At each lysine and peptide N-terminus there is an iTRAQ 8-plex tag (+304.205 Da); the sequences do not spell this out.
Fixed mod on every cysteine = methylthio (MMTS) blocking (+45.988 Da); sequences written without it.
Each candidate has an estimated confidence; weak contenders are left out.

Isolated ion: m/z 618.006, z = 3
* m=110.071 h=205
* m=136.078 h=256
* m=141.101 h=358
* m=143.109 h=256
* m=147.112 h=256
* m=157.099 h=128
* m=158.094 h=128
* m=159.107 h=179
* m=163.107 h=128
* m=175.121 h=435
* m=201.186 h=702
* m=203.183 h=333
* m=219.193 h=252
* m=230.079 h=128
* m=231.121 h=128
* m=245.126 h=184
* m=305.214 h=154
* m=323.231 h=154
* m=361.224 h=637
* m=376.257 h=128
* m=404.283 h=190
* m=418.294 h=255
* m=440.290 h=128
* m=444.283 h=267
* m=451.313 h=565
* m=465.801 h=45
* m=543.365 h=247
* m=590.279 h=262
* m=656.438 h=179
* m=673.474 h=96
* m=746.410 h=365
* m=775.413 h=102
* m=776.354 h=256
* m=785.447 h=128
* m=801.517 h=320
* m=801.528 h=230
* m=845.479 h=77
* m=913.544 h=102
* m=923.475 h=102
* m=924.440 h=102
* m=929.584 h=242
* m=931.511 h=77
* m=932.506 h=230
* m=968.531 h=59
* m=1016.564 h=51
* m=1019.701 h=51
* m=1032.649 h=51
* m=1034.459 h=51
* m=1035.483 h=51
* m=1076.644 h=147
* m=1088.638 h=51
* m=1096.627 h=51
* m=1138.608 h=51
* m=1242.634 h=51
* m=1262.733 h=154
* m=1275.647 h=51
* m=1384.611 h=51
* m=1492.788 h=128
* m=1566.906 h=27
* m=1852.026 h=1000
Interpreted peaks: y1 +R = 175.121; y3 +VS = 361.224; y5 +ND = 590.279; y7 +AD = 776.354; b3 +RVL = 673.474; b4 +Q = 801.528; b5 +Q = 929.584; b6 +F = 1076.644; b8 +AD = 1262.733; b10++ +ND = 746.410; y1-NH3 = 158.094; y2-NH3 = 245.126; y9-NH3 = 1034.459; b2-NH3 = 543.365; b3-NH3 = 656.438; cleaved tag = 305.214
Top hit: RVLQQFADNDVSR
Match confidence: 99%
Mods: only the fixed ones
Chemical formula: C72[13C]7H130N25[15N]O25
Calculated mass: 1850.9906 Da
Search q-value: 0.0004
Protein match: Peroxisomal multifunctional enzyme type 2 (HSD17B4, P51659)
Protein's organism: Homo sapiens
Observed mass: 1850.996 Da
Order not shown by the fragments: R1-L3, A7-D8, N9-D10, V11-S12

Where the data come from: Taxonomy: Homo sapiens. Sample details: strain: Calu-3; material: cells. The proteins underwent trypsin digestion. Recorded on TripleTOF 5600.